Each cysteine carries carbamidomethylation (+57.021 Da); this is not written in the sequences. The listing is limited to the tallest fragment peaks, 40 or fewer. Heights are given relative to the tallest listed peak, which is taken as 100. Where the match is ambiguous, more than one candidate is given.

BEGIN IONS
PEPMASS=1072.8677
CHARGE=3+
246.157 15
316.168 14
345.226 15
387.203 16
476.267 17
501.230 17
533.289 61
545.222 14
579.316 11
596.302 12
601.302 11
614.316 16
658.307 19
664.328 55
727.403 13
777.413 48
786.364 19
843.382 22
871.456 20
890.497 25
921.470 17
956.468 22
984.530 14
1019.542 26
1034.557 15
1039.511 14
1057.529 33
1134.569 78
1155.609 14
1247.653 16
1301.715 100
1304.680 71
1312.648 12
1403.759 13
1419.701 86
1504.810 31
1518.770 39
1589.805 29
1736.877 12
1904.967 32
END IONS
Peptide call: ADAESALGAGITPSAPAFAVDGIDELLMGMVAR (0.99)
Mass error: -0.9 ppm
Cleavages seen: 22 of 32
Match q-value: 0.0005
Observed mass: 3215.581 Da
Residues the ladder does not order: A1-A6, G8-A9, P13-A15, P16-A17, A32-R33
What each peak is:
246.16 → y2+
316.17 → internal PAF
345.23 → y3+
387.20 → internal APAF
476.27 → y4+
533.29 → y5+
545.22 → b6+
601.30 → internal PAFAVD
658.31 → b7+
664.33 → y6+
777.41 → y7+
786.36 → b9+
843.38 → b10+
890.50 → y8+
956.47 → b11+
1019.54 → y9+
1039.51 → b12-H2O+
1057.53 → b12+
1134.57 → y10+
1247.65 → y11+
1304.68 → y12+
1312.65 → b15+
1419.70 → y13+
1518.77 → y14+
1589.81 → y15+
1736.88 → y16+
1904.97 → y18+

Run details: organism=Streptomyces rimosus subsp. rimosus. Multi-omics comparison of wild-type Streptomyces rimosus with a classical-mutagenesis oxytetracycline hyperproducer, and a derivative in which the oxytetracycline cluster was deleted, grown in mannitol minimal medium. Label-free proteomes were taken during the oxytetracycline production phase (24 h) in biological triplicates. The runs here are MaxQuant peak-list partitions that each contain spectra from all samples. Conditions of this sample: material: cells. The enzyme used for digestion was trypsin. Run on Q Exactive HF. The software merged each recognised isotope cluster into one peak at charge 1.